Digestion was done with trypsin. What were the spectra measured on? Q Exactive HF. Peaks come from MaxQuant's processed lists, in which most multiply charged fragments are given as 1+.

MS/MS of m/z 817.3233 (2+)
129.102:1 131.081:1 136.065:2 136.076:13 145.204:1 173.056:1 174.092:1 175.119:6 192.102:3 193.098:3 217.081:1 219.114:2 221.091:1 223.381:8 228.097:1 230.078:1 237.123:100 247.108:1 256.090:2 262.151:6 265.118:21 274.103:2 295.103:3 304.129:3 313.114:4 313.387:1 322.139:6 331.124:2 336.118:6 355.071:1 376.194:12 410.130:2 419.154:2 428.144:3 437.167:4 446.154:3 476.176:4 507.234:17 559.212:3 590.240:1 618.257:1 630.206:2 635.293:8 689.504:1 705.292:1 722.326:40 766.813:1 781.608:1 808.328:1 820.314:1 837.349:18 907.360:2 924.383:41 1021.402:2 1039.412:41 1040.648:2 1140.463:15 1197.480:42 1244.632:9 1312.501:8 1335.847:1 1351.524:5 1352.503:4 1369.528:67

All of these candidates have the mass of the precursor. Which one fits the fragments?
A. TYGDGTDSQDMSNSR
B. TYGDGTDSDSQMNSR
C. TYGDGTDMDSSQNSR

Choice B (TYGDGTDSDSQMNSR). Matched fragment ions of the b and y series: 14 for A, 16 for B and 13 for C.

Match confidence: confident, 99%
Peak assignments: a2 237.12; y13 1369.53; y11 1197.48; y8 924.38; y9 1039.41; y6 722.33; b2 265.12; y7 837.35; y4 507.23; y10 1140.46; immonium Y 136.08; y3 376.19; y5 635.29; y12 1312.50; b3 322.14; y2 262.15; y1 175.12; internal YGD 336.12; y13-H2O 1351.52; y13-NH3 1352.50; internal DSQ-H2O 313.11; b5-H2O 476.18; b4 437.17; internal YG-CO 193.10; b3-H2O 304.13; b4-H2O 419.15; y9-H2O 1021.40; y8-NH3 907.36; internal DSQ 331.12; internal DGT 274.10; internal GDG 230.08; y6-NH3 705.29; internal GD 173.06; y11-H2O^2+ 590.24; b2-H2O 247.11; internal TD 217.08; internal YG 221.09